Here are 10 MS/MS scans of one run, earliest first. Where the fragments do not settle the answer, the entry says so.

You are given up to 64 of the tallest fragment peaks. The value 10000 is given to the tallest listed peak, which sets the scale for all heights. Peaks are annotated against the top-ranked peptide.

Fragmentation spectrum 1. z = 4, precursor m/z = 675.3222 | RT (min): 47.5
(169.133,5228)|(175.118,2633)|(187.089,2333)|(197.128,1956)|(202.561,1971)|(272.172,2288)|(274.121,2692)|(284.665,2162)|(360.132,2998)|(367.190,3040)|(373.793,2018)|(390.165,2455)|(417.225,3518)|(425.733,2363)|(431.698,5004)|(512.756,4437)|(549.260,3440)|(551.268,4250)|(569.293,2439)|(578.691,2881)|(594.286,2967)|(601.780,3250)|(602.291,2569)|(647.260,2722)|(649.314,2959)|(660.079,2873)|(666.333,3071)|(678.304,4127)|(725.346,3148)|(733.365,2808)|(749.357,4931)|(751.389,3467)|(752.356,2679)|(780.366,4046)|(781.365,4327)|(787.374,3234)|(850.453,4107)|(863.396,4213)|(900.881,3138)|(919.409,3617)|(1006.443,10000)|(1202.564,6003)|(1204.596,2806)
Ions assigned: no assignments
Candidate sequences: none found
Precursor neutral mass: 2697.260 Da

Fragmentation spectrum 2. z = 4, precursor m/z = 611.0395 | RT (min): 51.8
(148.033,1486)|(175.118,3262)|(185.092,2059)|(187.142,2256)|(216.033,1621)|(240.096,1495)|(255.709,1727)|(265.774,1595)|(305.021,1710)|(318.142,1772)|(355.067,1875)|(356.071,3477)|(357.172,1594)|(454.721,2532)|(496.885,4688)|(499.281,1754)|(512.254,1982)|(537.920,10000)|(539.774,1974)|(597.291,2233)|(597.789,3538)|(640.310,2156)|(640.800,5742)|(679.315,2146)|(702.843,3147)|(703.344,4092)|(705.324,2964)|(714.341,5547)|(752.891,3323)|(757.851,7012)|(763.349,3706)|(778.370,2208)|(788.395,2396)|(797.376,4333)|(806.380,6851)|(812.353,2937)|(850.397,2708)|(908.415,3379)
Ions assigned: y1 = 175.12, int(SP) = 185.09, y7^2 = 454.72, y14^3 = 537.92, y9^2 = 539.77, y10^2 = 597.29, y11^2 = 640.80, y12-H2O^2 = 705.32, y6 = 714.34, y13^2 = 757.85, y14-H2O^2 = 797.38, y14^2 = 806.38, y7 = 908.42
Candidate sequences: {"LGNELSESPSFSDGLH(+57.02)SSEHVR": "25%", "LGNELSESPSFSDGLHSSEH(+57.02)VR": "10%"}
Precursor neutral mass: 2440.129 Da

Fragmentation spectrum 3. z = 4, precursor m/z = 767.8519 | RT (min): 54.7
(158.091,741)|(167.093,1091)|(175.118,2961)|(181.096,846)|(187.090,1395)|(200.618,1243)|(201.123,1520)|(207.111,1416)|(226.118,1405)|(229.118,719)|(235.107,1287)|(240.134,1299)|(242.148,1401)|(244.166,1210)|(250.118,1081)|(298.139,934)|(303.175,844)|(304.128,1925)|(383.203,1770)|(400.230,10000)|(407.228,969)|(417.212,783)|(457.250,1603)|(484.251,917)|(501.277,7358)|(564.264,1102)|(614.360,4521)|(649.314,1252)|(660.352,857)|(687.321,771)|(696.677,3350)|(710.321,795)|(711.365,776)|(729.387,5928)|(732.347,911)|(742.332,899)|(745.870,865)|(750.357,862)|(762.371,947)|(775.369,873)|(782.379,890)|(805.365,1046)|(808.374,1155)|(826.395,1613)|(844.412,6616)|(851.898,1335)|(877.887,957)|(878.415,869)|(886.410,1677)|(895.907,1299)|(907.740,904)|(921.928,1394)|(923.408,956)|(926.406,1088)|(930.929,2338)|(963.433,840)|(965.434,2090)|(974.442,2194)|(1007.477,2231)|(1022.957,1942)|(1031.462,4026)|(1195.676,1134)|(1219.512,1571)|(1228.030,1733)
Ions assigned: y1-NH3 = 158.09, y1 = 175.12, y3^2 = 200.62, int(SL) = 201.12, a2 = 207.11, int(PQ) = 226.12, int(DL) = 229.12, b2 = 235.11, y2 = 303.18, b3-H2O = 304.13, y3-NH3 = 383.20, y3 = 400.23, b4-H2O = 417.21, y4-NH3 = 484.25, y4 = 501.28, b5 = 564.26, y5 = 614.36, b11^2 = 687.32, y6 = 729.39, b19^3 = 742.33, b13^2 = 808.37, y7-H2O = 826.40, y7 = 844.41, b14^2 = 851.90, b15-H2O^2 = 886.41, b16-H2O^2 = 921.93, b16^2 = 930.93, b25^3 = 965.43, b17^2 = 974.44, y8 = 1007.48, b18-NH3^2 = 1022.96, b18^2 = 1031.46, b21-NH3^2 = 1219.51, b21^2 = 1228.03
Candidate sequences: {"FSSLEKPQFDH(+57.02)QNSSASNYDDLTPQR": "60%", "FSSLEKPQFD(+57.02)HQNSSASNYDDLTPQR": "5%"}
Precursor neutral mass: 3067.378 Da

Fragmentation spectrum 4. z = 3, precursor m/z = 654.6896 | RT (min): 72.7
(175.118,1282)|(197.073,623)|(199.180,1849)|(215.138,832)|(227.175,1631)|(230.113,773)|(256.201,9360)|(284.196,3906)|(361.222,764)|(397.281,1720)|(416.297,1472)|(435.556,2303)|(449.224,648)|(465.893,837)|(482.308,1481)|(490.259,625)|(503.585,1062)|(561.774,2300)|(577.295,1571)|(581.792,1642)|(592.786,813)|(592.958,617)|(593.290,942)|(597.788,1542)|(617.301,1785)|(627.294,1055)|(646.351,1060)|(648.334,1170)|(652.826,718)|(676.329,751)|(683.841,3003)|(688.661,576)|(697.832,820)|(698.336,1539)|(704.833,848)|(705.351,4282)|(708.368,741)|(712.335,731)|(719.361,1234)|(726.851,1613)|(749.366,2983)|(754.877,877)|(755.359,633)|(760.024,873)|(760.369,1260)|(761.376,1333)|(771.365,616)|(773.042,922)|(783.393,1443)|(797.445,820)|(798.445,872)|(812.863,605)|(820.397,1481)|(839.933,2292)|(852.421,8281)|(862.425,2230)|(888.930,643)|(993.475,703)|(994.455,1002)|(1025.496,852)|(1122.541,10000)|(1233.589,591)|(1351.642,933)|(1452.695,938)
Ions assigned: int(LI-CO) = 199.18, int(IT) = 215.14, int(LI) = 227.18, int(TQ) = 230.11, a2 = 256.20, b2 = 284.20, b3 = 397.28, y3 = 416.30, y9^2 = 561.77, y5 = 646.35, y11^2 = 676.33, y12^2 = 726.85, y6 = 761.38, y13^2 = 783.39, y14^2 = 839.93, y7 = 862.43, y8 = 1025.50, y9 = 1122.54, y11 = 1351.64, y12 = 1452.70
Candidate sequences: {"(+57.02)-LLIITTQPYTDDDIRK": "65%"}
Precursor neutral mass: 1961.047 Da

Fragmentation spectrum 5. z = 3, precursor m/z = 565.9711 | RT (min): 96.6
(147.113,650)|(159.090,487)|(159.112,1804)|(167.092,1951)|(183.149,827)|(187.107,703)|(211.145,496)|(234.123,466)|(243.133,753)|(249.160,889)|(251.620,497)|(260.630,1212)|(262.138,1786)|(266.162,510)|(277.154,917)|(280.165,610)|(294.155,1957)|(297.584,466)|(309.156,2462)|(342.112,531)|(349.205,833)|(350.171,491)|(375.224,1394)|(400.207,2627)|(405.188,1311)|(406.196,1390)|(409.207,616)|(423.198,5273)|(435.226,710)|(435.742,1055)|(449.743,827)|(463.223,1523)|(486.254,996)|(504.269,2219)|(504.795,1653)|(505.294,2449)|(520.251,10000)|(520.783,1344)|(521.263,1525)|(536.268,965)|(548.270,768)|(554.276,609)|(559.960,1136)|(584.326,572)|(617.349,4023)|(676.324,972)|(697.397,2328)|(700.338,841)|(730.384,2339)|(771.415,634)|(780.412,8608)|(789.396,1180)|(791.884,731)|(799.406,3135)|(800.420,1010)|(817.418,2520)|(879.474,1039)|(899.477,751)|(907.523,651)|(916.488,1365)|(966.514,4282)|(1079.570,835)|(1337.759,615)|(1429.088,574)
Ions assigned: y1 = 147.11, int(SV-CO) = 159.11, a1 = 167.09, int(PL-CO) = 183.15, int(SV) = 187.11, int(PL) = 211.15, int(LE) = 243.13, int(YL-CO) = 249.16, b4-H2O^2 = 251.62, b4^2 = 260.63, y2 = 262.14, a2 = 266.16, int(YL) = 277.15, b2 = 294.16, b5^2 = 309.16, int(SVY) = 350.17, y3 = 375.22, b7-H2O^2 = 400.21, b3-H2O = 405.19, int(YLE) = 406.20, b3 = 423.20, b8-H2O^2 = 449.74, y4-H2O = 486.25, y4 = 504.27, b4 = 520.25, prec-H2O^3 = 559.96, y5 = 617.35, b6 = 730.38, y6 = 780.41, b7-H2O = 799.41, b7 = 817.42, y7 = 879.47, b8 = 916.49, y8 = 966.51
Candidate sequences: {"H(+57.02)VEPPLSVYLELDK": "60%", "(+57.02)-HVEPPLSVYLELDK": "10%"}
Precursor neutral mass: 1694.891 Da

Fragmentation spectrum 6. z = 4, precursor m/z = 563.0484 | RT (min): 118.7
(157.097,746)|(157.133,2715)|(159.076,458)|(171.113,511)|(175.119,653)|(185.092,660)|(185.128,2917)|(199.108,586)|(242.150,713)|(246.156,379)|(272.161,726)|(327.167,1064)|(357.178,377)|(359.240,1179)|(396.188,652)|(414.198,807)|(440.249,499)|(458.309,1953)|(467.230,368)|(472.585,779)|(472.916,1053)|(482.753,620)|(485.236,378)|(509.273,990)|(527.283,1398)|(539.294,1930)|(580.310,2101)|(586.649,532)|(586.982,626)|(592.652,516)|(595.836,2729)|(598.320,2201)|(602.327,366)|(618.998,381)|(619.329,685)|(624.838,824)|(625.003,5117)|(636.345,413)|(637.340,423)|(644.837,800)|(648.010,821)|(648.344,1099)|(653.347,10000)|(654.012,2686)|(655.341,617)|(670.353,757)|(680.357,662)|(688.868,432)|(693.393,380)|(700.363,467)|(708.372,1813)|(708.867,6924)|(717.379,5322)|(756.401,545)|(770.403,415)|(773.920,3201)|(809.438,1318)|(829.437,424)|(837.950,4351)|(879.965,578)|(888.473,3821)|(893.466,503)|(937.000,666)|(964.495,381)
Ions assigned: no assignments
Candidate sequences: no reliable match
Precursor neutral mass: 2248.164 Da

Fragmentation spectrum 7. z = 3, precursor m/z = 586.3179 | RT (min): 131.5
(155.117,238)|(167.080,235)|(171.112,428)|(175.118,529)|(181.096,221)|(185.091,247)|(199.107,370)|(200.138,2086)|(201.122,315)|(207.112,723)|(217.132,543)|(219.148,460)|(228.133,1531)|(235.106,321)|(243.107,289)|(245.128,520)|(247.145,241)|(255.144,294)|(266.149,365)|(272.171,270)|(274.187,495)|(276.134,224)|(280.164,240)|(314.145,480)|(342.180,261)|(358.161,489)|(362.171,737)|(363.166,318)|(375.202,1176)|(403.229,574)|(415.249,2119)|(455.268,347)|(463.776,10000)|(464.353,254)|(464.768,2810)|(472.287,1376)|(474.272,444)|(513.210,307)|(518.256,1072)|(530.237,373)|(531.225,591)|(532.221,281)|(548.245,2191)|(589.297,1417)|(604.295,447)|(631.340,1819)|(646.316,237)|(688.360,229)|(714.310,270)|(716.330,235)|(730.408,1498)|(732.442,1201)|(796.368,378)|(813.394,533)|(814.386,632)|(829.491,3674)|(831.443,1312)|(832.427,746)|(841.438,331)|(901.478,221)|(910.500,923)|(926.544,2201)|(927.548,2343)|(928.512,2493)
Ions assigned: int(PS-H2O) = 167.08, y1 = 175.12, int(PS) = 185.09, int(LS) = 201.12, a2 = 207.11, int(PF-CO) = 217.13, y4-NH3^2 = 228.13, b2 = 235.11, int(QN) = 243.11, int(PF) = 245.13, y2-NH3 = 255.14, y2 = 272.17, int(FQ) = 276.13, int(QNA) = 314.15, int(PPF) = 342.18, b3 = 363.17, y7^2 = 415.25, int(PPFL) = 455.27, y8^2 = 463.78, y4 = 472.29, b5-H2O = 530.24, b5 = 548.25, y6 = 732.44, b8-H2O = 813.39, y7 = 829.49, y8 = 926.54, y8 M+1 = 927.55
Candidate sequences: {"SFQNAPSVPPFLSLPR": "99%"}
Theoretical neutral mass: 1755.9308 Da; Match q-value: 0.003; Precursor neutral mass: 1755.932 Da; Termini: one end was not made by the enzyme

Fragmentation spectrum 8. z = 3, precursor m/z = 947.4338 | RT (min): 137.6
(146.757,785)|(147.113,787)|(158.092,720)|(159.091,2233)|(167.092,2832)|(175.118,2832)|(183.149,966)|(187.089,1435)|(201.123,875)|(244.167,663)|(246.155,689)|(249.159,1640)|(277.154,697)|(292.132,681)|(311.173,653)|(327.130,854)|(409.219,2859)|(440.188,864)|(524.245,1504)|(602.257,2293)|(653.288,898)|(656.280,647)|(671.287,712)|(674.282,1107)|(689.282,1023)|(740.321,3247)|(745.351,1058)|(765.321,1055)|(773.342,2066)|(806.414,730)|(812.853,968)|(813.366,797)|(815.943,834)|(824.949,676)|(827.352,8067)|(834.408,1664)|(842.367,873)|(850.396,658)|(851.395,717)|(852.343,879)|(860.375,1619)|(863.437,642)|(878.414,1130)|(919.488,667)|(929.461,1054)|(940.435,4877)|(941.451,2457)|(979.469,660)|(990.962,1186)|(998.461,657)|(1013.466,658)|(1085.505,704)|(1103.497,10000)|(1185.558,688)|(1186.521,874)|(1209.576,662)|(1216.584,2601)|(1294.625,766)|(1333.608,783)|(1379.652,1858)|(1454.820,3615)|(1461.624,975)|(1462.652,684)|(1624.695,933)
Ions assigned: y1-NH3 = 158.09, immonium W = 159.09, y1 = 175.12, int(LS) = 201.12, y2 = 246.16, int(YI-CO) = 249.16, int(YI) = 277.15, int(PGN(+0.98)G) = 327.13, y3 = 409.22, y4 = 524.25, int(PGN(+0.98)GFQ) = 602.26, y5 = 653.29, b6 = 674.28, y6 = 740.32, y12-H2O^2 = 745.35, b7 = 773.34, y7 = 827.35, b8-H2O = 842.37, b8 = 860.38, y8 = 940.44, y9 = 1103.50, y10 = 1216.58, y11 = 1379.65, b14 = 1461.62, b15 = 1624.70
Candidate sequences: {"VGWSDEVSPGN(+0.98)GFQYIYLSSEDYAR": "75%", "VGWSDEVSPGNGFQYIYLSSEDYAR isolated at M+1": "5%"}
Precursor neutral mass: 2839.280 Da

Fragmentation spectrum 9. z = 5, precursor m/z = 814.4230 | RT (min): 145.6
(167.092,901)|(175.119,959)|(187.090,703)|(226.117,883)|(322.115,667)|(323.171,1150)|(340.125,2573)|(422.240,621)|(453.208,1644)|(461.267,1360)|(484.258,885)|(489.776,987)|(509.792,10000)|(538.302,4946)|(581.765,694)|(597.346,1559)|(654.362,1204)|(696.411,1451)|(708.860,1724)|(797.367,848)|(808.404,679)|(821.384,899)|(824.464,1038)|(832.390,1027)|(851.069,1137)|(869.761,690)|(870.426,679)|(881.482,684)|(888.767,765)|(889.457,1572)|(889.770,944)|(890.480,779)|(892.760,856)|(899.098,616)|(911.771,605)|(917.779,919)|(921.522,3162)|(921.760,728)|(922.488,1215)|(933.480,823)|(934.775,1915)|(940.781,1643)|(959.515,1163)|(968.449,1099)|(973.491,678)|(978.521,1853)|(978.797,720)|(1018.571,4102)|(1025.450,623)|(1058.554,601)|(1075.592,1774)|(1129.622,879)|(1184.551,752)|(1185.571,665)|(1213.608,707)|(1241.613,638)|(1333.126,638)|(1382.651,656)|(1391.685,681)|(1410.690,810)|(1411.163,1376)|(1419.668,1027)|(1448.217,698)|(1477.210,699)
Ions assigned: y1 = 175.12, int(PQ) = 226.12, b3-H2O = 322.12, int(PPQ) = 323.17, b3 = 340.13, int(VPPQ) = 422.24, b4 = 453.21, y8^2 = 461.27, y4 = 484.26, y9^2 = 509.79, b9^2 = 581.77, y5 = 597.35, y6 = 696.41, b7-H2O = 821.38, y7 = 824.46, b14-H2O^2 = 832.39, b21^3 = 851.07, b22^3 = 888.77, b23^3 = 917.78, y8 = 921.52, b8 = 968.45, y9 = 1018.57, b24-H2O^2 = 1410.69, b24-NH3^2 = 1411.16, b24^2 = 1419.67
Candidate sequences: {"DSHIWSIEH(+57.02)PTYSALTRPLC(+57.02)ELSSLVPPQVLATHR": "35%"}
Precursor neutral mass: 4067.079 Da

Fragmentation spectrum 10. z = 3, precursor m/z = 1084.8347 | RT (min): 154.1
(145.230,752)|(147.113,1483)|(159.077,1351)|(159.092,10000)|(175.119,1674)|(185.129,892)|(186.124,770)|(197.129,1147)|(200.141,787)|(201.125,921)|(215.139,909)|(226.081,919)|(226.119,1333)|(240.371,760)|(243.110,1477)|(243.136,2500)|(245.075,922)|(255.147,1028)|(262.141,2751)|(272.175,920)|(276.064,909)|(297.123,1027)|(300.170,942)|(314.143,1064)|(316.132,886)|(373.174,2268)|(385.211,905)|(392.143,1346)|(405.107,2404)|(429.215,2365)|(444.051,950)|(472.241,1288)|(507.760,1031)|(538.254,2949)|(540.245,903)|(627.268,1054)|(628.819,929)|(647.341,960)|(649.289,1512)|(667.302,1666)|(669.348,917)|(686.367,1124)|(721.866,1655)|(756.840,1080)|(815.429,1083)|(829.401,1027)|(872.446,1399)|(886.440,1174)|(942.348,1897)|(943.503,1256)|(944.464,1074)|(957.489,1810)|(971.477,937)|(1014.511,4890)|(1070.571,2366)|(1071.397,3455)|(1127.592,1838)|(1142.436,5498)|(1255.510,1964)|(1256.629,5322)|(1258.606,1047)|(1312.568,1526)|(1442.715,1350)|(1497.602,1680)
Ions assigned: y1 = 147.11, immonium W = 159.09, int(AI) = 185.13, b1 = 186.12, int(SI) = 201.13, int(IE-CO) = 215.14, int(NQ) = 243.11, int(IE) = 243.14, int(ED) = 245.08, y2 = 262.14, int(WL-CO) = 272.18, int(C(+57.02)D) = 276.06, int(WL) = 300.17, int(EW) = 316.13, y3-H2O = 373.17, int(IEAA) = 385.21, int(DEF) = 392.14, int(EC(+57.02)D) = 405.11, int(IEW) = 429.22, b8^2 = 472.24, b9^2 = 507.76, y4 = 538.25, b11^2 = 628.82, y5-H2O = 649.29, y5 = 667.30, b12^2 = 721.87, b7 = 872.45, y7 = 942.35, b9 = 1014.51, y8 = 1071.40, b10 = 1127.59, y9 = 1142.44, y10 = 1255.51, b11 = 1256.63, b12 = 1442.72, y12 = 1497.60
Candidate sequences: {"(+57.02)-KIEDSIEAAIEWLEANQLAEC(+57.02)DEFEDK": "35%", "KIEDSIE(+57.02)AAIEWLEANQLAEC(+57.02)DEFEDK": "25%"}
Precursor neutral mass: 3251.482 Da

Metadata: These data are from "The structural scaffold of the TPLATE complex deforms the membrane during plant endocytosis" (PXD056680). Species of origin: Arabidopsis thaliana. The protease used was trypsin.